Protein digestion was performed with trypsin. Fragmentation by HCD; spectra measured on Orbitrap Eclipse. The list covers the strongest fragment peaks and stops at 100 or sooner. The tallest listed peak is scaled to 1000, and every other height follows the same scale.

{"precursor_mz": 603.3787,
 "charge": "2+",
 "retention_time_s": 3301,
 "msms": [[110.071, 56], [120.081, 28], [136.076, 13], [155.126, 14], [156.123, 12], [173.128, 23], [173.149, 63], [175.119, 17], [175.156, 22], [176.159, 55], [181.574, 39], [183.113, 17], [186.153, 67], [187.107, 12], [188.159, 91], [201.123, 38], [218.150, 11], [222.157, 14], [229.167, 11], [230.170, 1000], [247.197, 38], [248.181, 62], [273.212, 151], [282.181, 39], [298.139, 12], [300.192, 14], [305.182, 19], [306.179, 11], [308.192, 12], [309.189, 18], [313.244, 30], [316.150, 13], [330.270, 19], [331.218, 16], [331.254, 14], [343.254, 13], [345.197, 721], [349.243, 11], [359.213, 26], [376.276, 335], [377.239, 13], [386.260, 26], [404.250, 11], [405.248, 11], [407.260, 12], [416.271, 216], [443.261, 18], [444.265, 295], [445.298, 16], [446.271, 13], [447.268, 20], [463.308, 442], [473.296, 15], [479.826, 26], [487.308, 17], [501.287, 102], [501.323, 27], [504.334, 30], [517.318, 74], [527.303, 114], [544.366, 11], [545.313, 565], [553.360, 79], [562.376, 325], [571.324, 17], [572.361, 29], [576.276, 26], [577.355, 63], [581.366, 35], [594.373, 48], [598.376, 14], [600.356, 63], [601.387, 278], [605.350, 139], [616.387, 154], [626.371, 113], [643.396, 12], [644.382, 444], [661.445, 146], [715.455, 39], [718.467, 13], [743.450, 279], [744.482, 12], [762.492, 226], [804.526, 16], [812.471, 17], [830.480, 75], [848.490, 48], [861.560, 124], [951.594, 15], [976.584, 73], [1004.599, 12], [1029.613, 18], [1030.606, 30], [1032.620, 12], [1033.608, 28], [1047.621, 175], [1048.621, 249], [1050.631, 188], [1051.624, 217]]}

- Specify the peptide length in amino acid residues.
  Residue count: 7.

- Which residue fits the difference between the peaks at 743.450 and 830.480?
  Difference 87.030, in line with serine (S) (residue mass 87.032).

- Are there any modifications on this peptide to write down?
  The answer is yes: a TMT 6/10/11-plex tag on the N-terminus and a TMT 6/10/11-plex tag on K7.

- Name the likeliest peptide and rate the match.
    (+229.16)-DVTVVSK(+229.16) (prob. 99%)

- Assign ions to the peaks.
  230.17 (intact tag) | 345.20 (b1) | 545.31 (b3) | 644.38 (b4) | 463.31 (y2) | 376.28 (y1) | 562.38 (y3) | 444.27 (b2) | 743.45 (b5) | 762.49 (y5) | 416.27 (a2) | 616.39 (a4) | 661.45 (y4) | 861.56 (y6) | 527.30 (b3-H2O) | 626.37 (b4-H2O) | 830.48 (b6) | 517.32 (a3) | 594.37 (precursor-H2O++) | 282.18 (internal VTV-H2O) | 715.46 (a5) | 201.12 (internal VT) | 173.13 (internal VT-CO) | 183.11 (internal VT-H2O) | 812.47 (b6-H2O) | 445.30 (y2-H2O) | 300.19 (internal VTV) | 744.48 (y5-H2O) | 187.11 (internal VS) | 544.37 (y3-H2O)

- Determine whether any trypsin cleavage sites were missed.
  There are none.

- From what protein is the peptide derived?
  Neogenin (Neo1, P97798), residues 991 to 997.

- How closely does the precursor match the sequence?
  The deviation from the calculated m/z of 603.3789 is -0.4 ppm.

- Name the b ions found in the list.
  b1, b2, b3, b4, b5 and b6.